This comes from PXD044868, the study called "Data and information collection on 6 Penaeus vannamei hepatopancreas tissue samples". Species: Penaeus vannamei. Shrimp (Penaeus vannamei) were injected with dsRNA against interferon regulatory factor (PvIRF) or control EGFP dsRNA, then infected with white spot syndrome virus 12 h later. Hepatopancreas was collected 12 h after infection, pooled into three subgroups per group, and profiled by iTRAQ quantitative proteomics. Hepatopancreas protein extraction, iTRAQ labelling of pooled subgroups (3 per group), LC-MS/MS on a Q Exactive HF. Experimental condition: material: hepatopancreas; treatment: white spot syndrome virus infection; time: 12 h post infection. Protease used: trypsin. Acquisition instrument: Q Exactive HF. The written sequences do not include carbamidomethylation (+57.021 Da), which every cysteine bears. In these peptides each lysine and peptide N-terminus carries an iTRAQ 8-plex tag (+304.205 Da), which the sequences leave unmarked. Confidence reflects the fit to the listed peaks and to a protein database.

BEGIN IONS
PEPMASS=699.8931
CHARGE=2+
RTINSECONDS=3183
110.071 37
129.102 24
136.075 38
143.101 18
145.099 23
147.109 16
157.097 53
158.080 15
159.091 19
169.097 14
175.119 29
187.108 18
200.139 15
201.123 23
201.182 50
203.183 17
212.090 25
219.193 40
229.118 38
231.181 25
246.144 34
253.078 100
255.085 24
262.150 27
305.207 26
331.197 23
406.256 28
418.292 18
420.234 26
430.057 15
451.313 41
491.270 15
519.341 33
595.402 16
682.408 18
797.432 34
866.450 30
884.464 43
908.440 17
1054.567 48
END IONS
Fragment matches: 136.08 -> imm. Y; 229.12 -> y2-NH3; 246.14 -> y2; 406.26 -> b1; 519.34 -> b2; 682.41 -> b3; 797.43 -> b4; 866.45 -> b5-H2O; 884.46 -> b5; 1054.57 -> b7
Candidates:
1. TIYDSIGVNL | 0.99
Modified residues: only the fixed ones
Calculated monoisotopic mass: 1397.7709 Da
Matched intensity: 30%
Peptide ends: one end was not made by the enzyme
Order not fixed by the main ion series: I6-G7, N9-L10